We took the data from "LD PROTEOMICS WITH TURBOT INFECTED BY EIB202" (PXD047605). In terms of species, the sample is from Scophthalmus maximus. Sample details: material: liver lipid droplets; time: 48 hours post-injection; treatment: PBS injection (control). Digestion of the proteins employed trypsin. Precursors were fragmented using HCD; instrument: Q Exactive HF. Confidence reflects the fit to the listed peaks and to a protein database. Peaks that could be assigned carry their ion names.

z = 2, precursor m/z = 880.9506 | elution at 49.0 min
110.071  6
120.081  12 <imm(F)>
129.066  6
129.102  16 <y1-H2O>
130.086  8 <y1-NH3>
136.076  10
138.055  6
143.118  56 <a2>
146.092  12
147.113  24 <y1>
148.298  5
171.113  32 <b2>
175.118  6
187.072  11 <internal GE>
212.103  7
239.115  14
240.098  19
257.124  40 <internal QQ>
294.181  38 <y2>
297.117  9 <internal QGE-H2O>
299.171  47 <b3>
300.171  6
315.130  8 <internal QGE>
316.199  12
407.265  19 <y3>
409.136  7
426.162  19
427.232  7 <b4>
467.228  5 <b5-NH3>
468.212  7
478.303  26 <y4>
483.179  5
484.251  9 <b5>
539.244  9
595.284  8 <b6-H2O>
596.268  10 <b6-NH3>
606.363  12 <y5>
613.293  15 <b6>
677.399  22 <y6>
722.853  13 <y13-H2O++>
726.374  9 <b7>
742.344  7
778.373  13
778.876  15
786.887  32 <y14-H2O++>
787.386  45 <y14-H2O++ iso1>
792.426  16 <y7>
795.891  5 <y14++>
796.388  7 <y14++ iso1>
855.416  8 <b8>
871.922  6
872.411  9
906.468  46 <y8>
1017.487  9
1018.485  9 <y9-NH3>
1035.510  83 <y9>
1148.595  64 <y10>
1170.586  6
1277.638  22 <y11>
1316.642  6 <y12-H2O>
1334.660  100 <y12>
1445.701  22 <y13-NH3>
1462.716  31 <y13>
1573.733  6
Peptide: GIQQGEIENDAQALFK
Match probability: 90%
Elemental formula: C76H121N21O27; Precursor mass error: +7.1 ppm; Intensity explained: 81%; Order not fixed by the main ion series: G1-I2